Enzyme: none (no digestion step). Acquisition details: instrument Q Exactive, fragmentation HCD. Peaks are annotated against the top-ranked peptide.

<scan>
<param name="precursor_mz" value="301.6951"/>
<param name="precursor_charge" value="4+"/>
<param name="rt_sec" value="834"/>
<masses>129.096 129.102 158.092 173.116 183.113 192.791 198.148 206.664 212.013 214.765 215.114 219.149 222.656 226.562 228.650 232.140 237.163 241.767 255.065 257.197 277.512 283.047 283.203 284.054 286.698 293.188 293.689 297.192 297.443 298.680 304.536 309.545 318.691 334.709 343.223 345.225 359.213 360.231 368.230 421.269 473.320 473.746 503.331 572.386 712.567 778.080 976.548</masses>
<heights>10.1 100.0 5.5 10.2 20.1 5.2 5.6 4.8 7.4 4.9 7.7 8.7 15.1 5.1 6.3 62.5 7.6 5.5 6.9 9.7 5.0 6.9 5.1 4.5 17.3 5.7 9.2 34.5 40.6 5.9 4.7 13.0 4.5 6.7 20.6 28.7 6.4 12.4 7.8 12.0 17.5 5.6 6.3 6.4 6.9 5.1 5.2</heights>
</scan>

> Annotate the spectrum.
y2 +GR = 232.140, y3 +I = 345.225, y3^2+ = 173.116, y4 +K = 473.320, y4^2+ = 237.163, y5 +V = 572.386, y5^2+ = 286.698, y6^2+ +F = 360.231, y1-NH3 = 158.092, y2-NH3 = 215.114, y4-NH3^2+ = 228.650, b7-H2O^2+ = 421.269, prec-H2O^4+ = 297.192, KK internal = 257.197, VKKF internal = 503.331, prec-H2O^4+ isotope = 297.443

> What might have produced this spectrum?
EVKKFVKIGR - 0.99

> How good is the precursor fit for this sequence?
Compared with the calculated m/z (301.6948), the error amounts to +1.1 ppm.

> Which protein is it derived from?
Splicing factor 3A subunit 2 (SF3A2, Q15428), residues 105 to 114.